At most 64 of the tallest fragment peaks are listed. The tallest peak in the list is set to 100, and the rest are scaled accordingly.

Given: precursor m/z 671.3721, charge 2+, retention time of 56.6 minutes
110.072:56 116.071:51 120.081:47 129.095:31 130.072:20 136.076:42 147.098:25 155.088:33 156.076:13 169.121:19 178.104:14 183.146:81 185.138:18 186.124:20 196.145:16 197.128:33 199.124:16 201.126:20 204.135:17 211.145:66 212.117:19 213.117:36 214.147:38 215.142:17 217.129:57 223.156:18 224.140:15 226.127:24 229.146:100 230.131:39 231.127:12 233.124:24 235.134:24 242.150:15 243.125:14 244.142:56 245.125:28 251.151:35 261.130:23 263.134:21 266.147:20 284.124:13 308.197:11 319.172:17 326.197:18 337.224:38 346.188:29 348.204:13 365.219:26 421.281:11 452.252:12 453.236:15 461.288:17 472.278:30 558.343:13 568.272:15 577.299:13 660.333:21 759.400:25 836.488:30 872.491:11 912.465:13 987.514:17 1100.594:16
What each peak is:
337.224 b3-H2O
759.400 y7
660.333 y6
186.124 y2-H2O
204.135 y2
987.514 y9
1100.594 y10
224.140 b2-H2O
453.236 b4-NH3
242.150 b2
452.252 b4-H2O
872.491 y8
Candidates: {"QLLDIVNNLDGK": 0.90}
Modified residues: none; Chemical formula: C58H100N16O20; Bond coverage: 6 of 11; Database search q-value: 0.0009; Protein: CTP synthase (pyrG, P65923); Position in protein: 280-291; Observed mass: 1340.730 Da; Residues whose order the peaks leave open: Q1-L2, N7-D10, G11-K12

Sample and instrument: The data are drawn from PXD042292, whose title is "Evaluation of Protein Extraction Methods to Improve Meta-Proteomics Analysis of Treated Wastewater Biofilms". The study compares protein extraction methods for metaproteomics of reclaimed water biofilms. Six methods (B-PER, RIPA, PreOmics, SDS, AllPrep, Urea) were tested on a mixed culture of four bacteria, and the best four were then applied to non-chlorinated and chlorinated treated wastewater effluent biofilms. The digesting enzyme was trypsin. What were the spectra measured on? Q Exactive HF.